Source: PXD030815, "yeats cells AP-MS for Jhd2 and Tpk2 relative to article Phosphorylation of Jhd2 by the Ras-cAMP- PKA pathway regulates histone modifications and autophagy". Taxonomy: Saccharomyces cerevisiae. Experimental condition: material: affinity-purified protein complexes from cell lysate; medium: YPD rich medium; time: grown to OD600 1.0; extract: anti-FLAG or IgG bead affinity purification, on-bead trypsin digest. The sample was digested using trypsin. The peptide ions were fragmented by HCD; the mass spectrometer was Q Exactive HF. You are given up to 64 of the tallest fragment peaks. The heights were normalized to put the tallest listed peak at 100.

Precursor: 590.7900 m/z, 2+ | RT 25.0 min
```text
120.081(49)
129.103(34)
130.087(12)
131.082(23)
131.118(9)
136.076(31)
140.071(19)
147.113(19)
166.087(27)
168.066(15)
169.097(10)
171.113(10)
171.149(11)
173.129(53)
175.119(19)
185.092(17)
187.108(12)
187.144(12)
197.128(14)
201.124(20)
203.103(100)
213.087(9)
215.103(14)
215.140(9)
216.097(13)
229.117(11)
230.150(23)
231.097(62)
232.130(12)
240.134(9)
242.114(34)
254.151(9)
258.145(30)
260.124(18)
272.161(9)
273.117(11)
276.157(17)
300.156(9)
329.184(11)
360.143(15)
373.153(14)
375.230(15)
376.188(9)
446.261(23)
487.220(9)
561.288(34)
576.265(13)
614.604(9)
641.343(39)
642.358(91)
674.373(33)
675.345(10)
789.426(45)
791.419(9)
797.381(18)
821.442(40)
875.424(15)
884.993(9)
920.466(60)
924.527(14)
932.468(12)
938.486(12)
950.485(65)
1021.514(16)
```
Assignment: TEEFLDAVEK
P(correct): 99%
Modifications: none; Theoretical neutral mass: 1179.5659 Da; Matched intensity: 39%; Backbone bonds with an ion: 7 of 9; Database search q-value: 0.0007; Source protein: Isocitrate dehydrogenase [NADP], mitochondrial (IDP1, P21954); Species: Saccharomyces cerevisiae; Cleavage: one end was not made by the enzyme
Annotation: 120.08 F immonium; 129.10 y1-H2O; 130.09 y1-NH3; 147.11 y1; 203.10 a2; 213.09 b2-H2O; 231.10 b2; 258.15 y2-H2O; 276.16 y2; 300.16 int LDA; 360.14 b3; 376.19 int FLD; 446.26 y4; 561.29 y5; 674.37 y6; 821.44 y7; 932.47 y8-H2O; 950.49 y8